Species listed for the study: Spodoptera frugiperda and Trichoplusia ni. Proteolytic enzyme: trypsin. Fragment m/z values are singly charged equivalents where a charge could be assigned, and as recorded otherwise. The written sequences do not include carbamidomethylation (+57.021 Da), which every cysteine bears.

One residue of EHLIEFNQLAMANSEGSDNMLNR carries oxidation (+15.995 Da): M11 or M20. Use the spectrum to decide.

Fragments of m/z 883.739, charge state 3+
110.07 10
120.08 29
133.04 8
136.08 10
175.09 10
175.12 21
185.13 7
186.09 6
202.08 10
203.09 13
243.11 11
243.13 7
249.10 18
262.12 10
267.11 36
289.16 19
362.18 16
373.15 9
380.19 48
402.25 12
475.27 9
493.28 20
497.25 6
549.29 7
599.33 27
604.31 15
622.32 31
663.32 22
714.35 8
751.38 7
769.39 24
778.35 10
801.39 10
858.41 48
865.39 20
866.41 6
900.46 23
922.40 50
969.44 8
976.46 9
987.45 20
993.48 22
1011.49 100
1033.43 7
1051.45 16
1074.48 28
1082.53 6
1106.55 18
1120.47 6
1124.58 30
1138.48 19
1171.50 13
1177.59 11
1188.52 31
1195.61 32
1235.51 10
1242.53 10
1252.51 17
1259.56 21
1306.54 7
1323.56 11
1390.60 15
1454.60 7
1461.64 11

Agreement with y8+ at 922.40, y9+ at 1051.45 and y10+ at 1138.48 is found for M20 but not for M11. The residue carrying it is M20: EHLIEFNQLAMANSEGSDNM(+15.99)LNR.

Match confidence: 99%
Interpreted peaks: Imm-H at 110.07, Imm-F at 120.08, int(AM-CO) at 175.09, y1+ at 175.12, int(LA) at 185.13, int(AN) at 186.09, int(NS) at 202.08, int(AM) at 203.09, int(NQ) at 243.11, int(IE) at 243.13, b2-H2O+ at 249.10, int(FN) at 262.12, b2+ at 267.11, y2+ at 289.16, b3-H2O+ at 362.18, b3+ at 380.19, y3+ at 402.25, b4-H2O+ at 475.27, b4+ at 493.28, b8-H2O++ at 497.25, y4+ at 549.29, y5-CH4SO+ at 599.33, b5-H2O+ at 604.31, b5+ at 622.32, y5+ at 663.32, y6-CH4SO+ at 714.35, b6-H2O+ at 751.38, b6+ at 769.39, y6+ at 778.35, y7-CH4SO+ at 801.39, y8-CH4SO+ at 858.41, b7-NH3+ at 866.41, y8+ at 922.40, y9-CH4SO+ at 987.45, b8-H2O+ at 993.48, b8+ at 1011.49, y9-H2O+ at 1033.43, y9+ at 1051.45, y10-CH4SO+ at 1074.48, y10-H2O+ at 1120.47, b9+ at 1124.58, y10+ at 1138.48, y11-CH4SO+ at 1188.52, b10+ at 1195.61, y11-NH3+ at 1235.51, y12-CH4SO+ at 1259.56, y12-NH3+ at 1306.54, y12+ at 1323.56, y13-CH4SO+ at 1390.60, y13+ at 1454.60, y14-CH4SO+ at 1461.64